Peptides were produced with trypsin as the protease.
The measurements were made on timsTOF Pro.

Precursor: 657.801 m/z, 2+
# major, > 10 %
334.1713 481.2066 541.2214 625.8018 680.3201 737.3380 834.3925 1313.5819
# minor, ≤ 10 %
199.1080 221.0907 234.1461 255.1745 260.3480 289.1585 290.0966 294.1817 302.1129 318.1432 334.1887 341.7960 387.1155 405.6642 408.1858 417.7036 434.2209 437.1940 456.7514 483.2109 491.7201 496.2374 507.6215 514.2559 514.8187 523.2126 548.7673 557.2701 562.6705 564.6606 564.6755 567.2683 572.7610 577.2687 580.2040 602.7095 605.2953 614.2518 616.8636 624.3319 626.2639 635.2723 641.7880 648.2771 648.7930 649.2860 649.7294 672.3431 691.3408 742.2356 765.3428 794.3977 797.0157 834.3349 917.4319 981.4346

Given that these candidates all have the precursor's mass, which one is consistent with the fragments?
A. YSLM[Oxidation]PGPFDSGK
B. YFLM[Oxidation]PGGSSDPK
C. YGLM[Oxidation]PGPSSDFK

Best fit: C

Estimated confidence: 99%
Annotation:
294.1817: y2
496.2374: y4
680.3201: y6
737.3380: y7
834.3925: y8
417.7036: y8 2+
981.4346: y9
221.0907: b2
334.1713: b3
481.2066: b4
635.2723: b6
917.4319: y9-CH4SO
567.2683: y11-H2O 2+
625.8018: prec-CH4SO 2+
648.7930: prec-H2O 2+
649.2860: prec-NH3 2+
290.0966: internal SSD
302.1129: internal M[Oxidation]PG
541.2214: internal PGPSSD